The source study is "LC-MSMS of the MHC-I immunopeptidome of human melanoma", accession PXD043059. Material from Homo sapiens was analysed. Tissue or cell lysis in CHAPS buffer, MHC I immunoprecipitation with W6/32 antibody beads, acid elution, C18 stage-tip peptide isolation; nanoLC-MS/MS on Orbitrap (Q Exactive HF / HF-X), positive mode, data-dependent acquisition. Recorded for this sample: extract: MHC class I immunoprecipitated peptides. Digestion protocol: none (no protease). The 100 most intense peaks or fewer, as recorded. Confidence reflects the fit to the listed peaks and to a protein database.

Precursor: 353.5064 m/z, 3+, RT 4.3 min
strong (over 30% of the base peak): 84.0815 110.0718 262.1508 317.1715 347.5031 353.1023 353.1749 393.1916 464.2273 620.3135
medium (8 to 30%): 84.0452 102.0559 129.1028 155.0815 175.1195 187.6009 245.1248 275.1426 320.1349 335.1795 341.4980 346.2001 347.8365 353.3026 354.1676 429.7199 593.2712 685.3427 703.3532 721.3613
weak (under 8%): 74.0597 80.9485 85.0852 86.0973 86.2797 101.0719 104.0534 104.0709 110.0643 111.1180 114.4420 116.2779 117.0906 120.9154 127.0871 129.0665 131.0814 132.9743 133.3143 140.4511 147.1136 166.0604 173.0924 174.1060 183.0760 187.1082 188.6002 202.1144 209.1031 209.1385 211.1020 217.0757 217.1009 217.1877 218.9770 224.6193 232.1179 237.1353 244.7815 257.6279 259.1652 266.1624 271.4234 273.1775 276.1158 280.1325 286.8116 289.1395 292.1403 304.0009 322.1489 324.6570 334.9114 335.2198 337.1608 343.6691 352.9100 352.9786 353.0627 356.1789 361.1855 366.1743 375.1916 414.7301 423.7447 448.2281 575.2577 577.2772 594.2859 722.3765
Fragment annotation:
- 84.0452: immonium E-18
- 84.0815: immonium K-17
- 85.0852: immonium K-17 13C
- 102.0559: a1
- 104.0534: immonium M
- 110.0718: immonium H
- 173.0924: a2
- 175.1195: y1
- 183.0760: b2-18
- 209.1031: int(AH)
- 224.6193: b4-18(2+)
- 245.1248: y2-17
- 262.1508: y2
- 266.1624: int(HK)
- 286.8116: y7(3+)
- 289.1395: b5-18(2+)
- 320.1349: b3-18
- 324.6570: b6-18(2+)
- 347.5031: precursor-18(3+)
- 347.8365: precursor-18(3+) 13C
- 361.1855: y6(2+)
- 393.1916: y3
- 429.7199: y7(2+)
- 448.2281: b4-18
- 464.2273: y4
- 575.2577: y5-18
- 577.2772: b5-18
- 593.2712: y5
- 703.3532: y6-18
- 721.3613: y6
Top hit: EAHKEAMSR, probability 0.99
PTMs: none; Mass error: -0.1 ppm; Matched intensity: 53%; Protein: 26S proteasome non-ATPase regulatory subunit 9 (PSMD9, O00233); Species: Homo sapiens; Measured neutral mass: 1057.497 Da